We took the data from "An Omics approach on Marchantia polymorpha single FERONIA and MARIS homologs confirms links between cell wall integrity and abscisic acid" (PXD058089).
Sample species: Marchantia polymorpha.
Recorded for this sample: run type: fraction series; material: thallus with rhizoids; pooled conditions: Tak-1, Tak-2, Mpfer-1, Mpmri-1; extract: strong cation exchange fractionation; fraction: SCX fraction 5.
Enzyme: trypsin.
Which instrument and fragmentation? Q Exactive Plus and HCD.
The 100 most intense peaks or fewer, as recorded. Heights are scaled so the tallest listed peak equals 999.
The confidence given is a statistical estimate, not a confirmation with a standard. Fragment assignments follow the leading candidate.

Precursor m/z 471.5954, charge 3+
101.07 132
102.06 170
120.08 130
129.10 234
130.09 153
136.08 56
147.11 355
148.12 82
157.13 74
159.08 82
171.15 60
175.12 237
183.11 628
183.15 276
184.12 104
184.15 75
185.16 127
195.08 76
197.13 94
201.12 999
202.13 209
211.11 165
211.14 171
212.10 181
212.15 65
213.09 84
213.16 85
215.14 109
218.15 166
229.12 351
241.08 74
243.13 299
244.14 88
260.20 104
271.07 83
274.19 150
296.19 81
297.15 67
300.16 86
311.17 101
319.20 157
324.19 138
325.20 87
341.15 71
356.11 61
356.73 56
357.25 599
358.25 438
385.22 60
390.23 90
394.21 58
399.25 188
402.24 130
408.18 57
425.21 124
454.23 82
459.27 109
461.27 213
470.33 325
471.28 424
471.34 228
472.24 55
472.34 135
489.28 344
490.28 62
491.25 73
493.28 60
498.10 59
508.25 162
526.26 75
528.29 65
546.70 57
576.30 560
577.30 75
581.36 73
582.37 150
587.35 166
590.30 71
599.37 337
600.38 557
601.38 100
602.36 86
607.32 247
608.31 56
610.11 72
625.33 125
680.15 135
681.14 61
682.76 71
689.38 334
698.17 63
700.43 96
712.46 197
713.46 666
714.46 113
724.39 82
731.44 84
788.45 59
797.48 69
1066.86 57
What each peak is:
y1	147.11
y2	218.15
y3	319.20
y4	390.23
y5	461.27
y6	576.30
y7	689.38
y8	788.45
b2	212.10
b4	425.21
b5	526.26
b6	625.33
b7	724.39
y1-18	129.10
y1-17	130.09
y2-17	201.12
b2-17	195.08
b4-17	408.18
b5-18	508.25
b6-18	607.32
LDA internal	300.16
PNV internal	311.17
y1+i	148.12
y2-17+i	202.13
y6+i	577.30
First choice: NPNVTVVLDAATAK
Certainty: 99%
Modified residues: none | Theoretical neutral mass: 1411.7671 Da | Error: -1.9 ppm | Explained intensity: 30% | Bonds covered: 11 of 13 | Neutral mass: 1411.764 Da